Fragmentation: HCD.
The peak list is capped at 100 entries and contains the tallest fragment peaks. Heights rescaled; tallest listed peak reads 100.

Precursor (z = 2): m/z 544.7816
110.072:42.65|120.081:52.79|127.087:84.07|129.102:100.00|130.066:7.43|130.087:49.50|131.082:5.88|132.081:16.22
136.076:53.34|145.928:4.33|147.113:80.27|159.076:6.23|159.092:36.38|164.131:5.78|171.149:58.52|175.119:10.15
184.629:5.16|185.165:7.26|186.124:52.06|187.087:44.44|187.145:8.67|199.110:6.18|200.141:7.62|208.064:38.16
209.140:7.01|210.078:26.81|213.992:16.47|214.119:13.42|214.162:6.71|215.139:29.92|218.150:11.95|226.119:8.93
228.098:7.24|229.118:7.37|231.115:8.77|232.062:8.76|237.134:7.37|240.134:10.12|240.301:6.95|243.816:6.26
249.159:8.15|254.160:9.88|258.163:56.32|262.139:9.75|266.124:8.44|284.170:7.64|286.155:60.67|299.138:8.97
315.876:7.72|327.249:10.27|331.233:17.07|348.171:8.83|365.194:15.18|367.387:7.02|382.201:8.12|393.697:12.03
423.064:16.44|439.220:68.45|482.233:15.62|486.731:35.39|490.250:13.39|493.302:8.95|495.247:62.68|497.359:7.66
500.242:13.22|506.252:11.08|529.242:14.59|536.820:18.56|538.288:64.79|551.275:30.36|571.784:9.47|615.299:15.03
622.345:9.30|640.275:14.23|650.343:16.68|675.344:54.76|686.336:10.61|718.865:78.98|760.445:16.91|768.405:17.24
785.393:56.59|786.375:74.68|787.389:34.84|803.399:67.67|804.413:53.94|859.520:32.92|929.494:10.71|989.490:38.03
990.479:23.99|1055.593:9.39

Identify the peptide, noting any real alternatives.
{"VWQHVYEK": 0.99}

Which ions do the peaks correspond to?
imm(H) at 110.072 | y1-H2O at 129.102 | y1-NH3 at 130.087 | imm(Y) at 136.076 | y1 at 147.113 | imm(W) at 159.092 | HV-CO internal at 209.140 | HV internal at 237.134 | a2 at 258.163 | QH internal at 266.124 | b2 at 286.155 | QHV internal at 365.194 | y6-NH3^2 at 393.697 | y3 at 439.220 | y7-NH3^2 at 486.731 | y7^2 at 495.247 | HVYE internal at 529.242 | y4 at 538.288 | b4 at 551.275 | a5 at 622.345 | b5 at 650.343 | y5 at 675.344 | y6-H2O at 785.393 | y6-NH3 at 786.375 | y6 at 803.399 | y7 at 989.490

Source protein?
RAC-alpha serine/threonine-protein kinase (AKT1, P31749), residues 412 to 419.